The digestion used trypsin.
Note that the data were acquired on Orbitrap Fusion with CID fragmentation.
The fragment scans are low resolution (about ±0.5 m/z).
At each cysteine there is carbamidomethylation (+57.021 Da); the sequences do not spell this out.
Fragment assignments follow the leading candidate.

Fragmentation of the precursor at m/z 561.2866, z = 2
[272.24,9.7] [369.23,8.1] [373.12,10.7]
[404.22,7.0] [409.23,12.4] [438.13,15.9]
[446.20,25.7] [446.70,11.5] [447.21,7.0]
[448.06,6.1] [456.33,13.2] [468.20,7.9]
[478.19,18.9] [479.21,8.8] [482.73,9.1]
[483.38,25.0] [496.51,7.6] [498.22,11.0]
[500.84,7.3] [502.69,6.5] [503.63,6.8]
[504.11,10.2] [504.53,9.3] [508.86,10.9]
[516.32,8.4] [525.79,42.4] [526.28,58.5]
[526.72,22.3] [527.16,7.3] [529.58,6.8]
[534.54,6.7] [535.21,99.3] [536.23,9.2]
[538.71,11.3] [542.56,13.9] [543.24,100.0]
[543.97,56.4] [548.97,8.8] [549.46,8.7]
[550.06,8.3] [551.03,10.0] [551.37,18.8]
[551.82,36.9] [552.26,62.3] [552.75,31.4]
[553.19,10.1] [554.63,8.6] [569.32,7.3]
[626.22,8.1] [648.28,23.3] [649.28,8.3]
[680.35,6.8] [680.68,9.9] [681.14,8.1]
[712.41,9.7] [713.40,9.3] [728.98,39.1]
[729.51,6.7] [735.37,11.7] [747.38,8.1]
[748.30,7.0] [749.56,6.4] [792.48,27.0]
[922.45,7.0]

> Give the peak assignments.
404.22 y3-NH3, 446.20 y9++ or a5, 478.19 y4, 535.21 y5, 536.23 y5 iso1, 552.26 precursor-H2O++, 569.32 b6-H2O, 626.22 b7-H2O, 648.28 y6, 649.28 y6 iso1, 735.37 y7, 792.48 y8

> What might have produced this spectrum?
* ETVGSLGGM[Oxidation]VR 99%

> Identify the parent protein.
Serine/threonine-protein phosphatase BSL1 (BSL1, Q8L7U5), residues 478 to 488 (not unique: other genes encoding it, 2).